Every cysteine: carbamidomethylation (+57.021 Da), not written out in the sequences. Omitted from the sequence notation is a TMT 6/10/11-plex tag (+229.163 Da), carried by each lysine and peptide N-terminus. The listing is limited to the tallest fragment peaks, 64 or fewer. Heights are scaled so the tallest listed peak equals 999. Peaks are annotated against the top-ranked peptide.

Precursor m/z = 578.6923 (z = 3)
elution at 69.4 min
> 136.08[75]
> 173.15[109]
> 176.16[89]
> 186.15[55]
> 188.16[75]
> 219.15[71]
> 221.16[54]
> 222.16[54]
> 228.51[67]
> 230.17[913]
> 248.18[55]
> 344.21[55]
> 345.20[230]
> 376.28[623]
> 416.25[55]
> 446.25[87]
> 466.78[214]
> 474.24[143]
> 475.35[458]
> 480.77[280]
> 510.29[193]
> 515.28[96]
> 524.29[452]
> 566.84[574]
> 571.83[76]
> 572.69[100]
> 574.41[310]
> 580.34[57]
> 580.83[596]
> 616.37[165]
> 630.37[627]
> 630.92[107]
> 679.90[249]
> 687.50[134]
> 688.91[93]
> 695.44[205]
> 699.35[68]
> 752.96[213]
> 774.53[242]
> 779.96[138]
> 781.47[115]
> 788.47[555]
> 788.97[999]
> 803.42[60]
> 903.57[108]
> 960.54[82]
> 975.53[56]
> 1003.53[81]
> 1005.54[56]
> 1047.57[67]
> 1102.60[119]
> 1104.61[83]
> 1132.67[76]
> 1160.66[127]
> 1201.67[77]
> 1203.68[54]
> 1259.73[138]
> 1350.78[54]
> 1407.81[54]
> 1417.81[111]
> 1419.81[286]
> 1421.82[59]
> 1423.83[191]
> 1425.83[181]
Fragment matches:
230.17	intact tag
345.20	b1
376.28	y1
416.25	b3^2
446.25	a2
474.24	b2
475.35	y2
480.77	b4^2
515.28	b5-18^2
524.29	b5^2
571.83	b6-18^2
572.69	parent-18^3
574.41	y3
580.83	b6^2
630.37	b7^2
630.92	y7^2
679.90	b8^2
687.50	y4
695.44	y8^2
774.53	y5
903.57	y6
960.54	b4
1047.57	b5
1132.67	a6
1160.66	b6
1259.73	b7
Sequences that fit:
1. DEKESLVVK: 99%
Modifications: only the fixed ones | Chemical formula: C69[13C]12H139N14[15N]3O23 | Theoretical neutral mass: 1733.0543 Da | Error: +0.4 ppm | Matched intensity: 54% | Bonds covered: 8 of 8 | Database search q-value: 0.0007 | Source protein: Plasma membrane ATPase 1 (PMA1, P05030) | Location: 107-115 | Taxon: Saccharomyces cerevisiae | Neutral mass: 1733.055 Da | Cleavage: one end was not made by the enzyme | Order taken from the database: none

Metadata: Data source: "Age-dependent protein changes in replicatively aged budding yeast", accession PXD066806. Sample species: Saccharomyces cerevisiae. Recorded for this sample: strain: BY4743 (diploid); material: isolated nuclei. Enzyme used for proteolysis: trypsin. Instrument for these spectra: Q Exactive.